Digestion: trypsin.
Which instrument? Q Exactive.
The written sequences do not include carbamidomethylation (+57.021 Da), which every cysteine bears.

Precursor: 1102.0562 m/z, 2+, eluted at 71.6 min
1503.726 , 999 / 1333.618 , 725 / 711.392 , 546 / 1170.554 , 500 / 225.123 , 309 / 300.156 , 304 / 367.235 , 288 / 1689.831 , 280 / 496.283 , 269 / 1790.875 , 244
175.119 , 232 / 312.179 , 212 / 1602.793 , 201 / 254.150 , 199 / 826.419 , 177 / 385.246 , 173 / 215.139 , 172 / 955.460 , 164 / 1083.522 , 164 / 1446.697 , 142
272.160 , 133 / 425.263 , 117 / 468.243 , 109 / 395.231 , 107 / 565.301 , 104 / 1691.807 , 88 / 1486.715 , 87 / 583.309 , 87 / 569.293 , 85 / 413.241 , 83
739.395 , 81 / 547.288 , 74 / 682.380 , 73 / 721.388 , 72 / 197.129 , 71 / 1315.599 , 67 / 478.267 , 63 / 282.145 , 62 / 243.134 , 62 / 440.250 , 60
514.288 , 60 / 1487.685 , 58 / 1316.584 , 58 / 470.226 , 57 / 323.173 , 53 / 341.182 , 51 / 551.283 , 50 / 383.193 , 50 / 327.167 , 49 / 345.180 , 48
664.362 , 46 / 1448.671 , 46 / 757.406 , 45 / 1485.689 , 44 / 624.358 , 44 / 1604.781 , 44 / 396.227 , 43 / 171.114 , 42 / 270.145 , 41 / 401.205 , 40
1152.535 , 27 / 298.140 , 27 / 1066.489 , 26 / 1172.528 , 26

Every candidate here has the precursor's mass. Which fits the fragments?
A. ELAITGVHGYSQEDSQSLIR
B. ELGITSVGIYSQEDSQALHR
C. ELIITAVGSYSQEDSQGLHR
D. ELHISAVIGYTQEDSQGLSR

Answer: B

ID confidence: 0.99
Explained peaks: 175.119 = y1, 312.179 = y2, 425.263 = y3, 624.358 = y5, 711.392 = y6, 826.419 = y7, 955.460 = y8, 1083.522 = y9, 1170.554 = y10, 1333.618 = y11, 1446.697 = y12, 1503.726 = y13, 1602.793 = y14, 1689.831 = y15, 1790.875 = y16, 243.134 = b2, 300.156 = b3, 413.241 = b4, 514.288 = b5, 757.406 = b8, 1066.489 = y9-NH3, 1152.535 = y10-H2O, 1315.599 = y11-H2O, 1316.584 = y11-NH3, 225.123 = b2-H2O, 282.145 = b3-H2O, 395.231 = b4-H2O, 496.283 = b5-H2O, 583.309 = b6-H2O, 682.380 = b7-H2O, 739.395 = b8-H2O, 215.139 = a2, 272.160 = a3, 385.246 = a4, 171.114 = int. LG, 345.180 = int. TSVG